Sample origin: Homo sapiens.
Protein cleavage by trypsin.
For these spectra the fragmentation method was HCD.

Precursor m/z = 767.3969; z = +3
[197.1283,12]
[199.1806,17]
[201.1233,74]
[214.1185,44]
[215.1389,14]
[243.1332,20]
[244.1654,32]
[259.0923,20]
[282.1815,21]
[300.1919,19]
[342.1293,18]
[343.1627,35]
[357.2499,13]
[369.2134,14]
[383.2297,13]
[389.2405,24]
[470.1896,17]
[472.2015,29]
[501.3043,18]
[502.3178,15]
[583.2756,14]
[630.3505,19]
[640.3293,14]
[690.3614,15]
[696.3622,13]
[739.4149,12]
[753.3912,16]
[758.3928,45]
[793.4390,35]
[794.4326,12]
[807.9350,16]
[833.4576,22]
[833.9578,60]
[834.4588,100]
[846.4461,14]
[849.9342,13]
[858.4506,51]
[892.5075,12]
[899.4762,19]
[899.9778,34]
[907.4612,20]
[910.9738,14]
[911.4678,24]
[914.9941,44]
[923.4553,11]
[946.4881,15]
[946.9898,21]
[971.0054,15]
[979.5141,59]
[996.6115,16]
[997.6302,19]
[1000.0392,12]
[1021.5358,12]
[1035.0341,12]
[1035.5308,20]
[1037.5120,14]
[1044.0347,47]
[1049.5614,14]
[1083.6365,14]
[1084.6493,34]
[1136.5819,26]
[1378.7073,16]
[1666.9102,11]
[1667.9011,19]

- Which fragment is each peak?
  m/z 389.2405: y3
m/z 502.3178: y4
m/z 793.4390: y6
m/z 892.5075: y7
m/z 1136.5819: y9
m/z 1378.7073: y11
m/z 758.3928: y12^2
m/z 807.9350: y13^2
m/z 858.4506: y14^2
m/z 914.9941: y15^2
m/z 979.5141: y16^2
m/z 1044.0347: y17^2
m/z 696.3622: y17^3
m/z 214.1185: b2
m/z 343.1627: b3
m/z 472.2015: b4
m/z 640.3293: b11^2
m/z 849.9342: y14-17^2
m/z 971.0054: y16-17^2
m/z 1035.0341: y17-18^2
m/z 1035.5308: y17-17^2

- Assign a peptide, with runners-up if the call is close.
  (carb)-GLEEITVHNKDEVYQILEK
Probability: 99%
Lower-ranked matches: -